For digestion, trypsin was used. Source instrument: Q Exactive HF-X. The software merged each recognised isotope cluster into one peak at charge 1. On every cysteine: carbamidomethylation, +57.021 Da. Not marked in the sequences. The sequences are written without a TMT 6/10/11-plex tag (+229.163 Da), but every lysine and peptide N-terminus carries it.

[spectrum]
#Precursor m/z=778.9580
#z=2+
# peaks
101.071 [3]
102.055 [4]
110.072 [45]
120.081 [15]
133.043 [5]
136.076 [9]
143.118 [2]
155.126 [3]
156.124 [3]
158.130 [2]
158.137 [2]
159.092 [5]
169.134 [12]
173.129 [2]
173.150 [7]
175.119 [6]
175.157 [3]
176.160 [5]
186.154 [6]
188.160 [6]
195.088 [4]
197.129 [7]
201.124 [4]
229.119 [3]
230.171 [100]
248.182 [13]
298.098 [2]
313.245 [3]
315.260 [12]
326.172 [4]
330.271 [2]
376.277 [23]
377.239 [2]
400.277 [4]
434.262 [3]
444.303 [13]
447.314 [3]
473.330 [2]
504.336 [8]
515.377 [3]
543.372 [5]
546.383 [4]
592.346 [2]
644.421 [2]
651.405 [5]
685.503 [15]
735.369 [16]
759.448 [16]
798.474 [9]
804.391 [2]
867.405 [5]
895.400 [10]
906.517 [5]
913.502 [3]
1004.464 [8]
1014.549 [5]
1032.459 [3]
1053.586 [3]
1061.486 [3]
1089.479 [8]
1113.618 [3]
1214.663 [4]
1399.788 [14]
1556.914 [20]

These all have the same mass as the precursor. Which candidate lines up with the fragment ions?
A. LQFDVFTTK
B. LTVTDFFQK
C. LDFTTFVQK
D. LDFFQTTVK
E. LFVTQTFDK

Candidate B. The b and y ion matches total 2 for A, 14 for B, 4 for C, 2 for D and 2 for E.

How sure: 99%
Assigned peaks: 376.277 y1, 504.336 y2, 651.405 y3, 798.474 y4, 913.502 y5, 1014.549 y6, 1113.618 y7, 1214.663 y8, 444.303 b2, 543.372 b3, 644.421 b4, 759.448 b5, 906.517 b6, 1053.586 b7, 315.260 a1, 515.377 a3, 1556.914 prec, 101.071 immonium Q, 120.081 immonium F, 230.171 tag ion